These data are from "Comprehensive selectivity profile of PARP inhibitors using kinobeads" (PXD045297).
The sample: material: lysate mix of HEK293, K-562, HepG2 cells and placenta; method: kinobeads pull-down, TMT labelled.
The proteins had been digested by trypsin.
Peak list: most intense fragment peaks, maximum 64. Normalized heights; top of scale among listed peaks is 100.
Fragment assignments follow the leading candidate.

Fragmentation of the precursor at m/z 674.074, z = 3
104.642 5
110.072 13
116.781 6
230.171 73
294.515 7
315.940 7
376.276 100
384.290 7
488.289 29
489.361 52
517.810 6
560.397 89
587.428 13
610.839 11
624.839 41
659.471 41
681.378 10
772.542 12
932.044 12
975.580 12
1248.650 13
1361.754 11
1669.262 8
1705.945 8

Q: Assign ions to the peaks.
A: 376.276 y1+; 489.361 y2+; 560.397 y3+; 659.471 y4+; 772.542 y5+; 587.428 b1+; 975.580 b4+; 488.289 b4++; 1248.650 b7+; 624.839 b7++; 1361.754 b8+; 681.378 b8++; 230.171 tag ion

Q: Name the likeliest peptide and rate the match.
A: {"[TMT6plex]-K[TMT6plex]LC[Carbamidomethyl]DSGELVAIK[TMT6plex]": 0.99}

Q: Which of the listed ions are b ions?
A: b1, b4, b7 and b8.

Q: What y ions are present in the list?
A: y1, y2, y3, y4 and y5.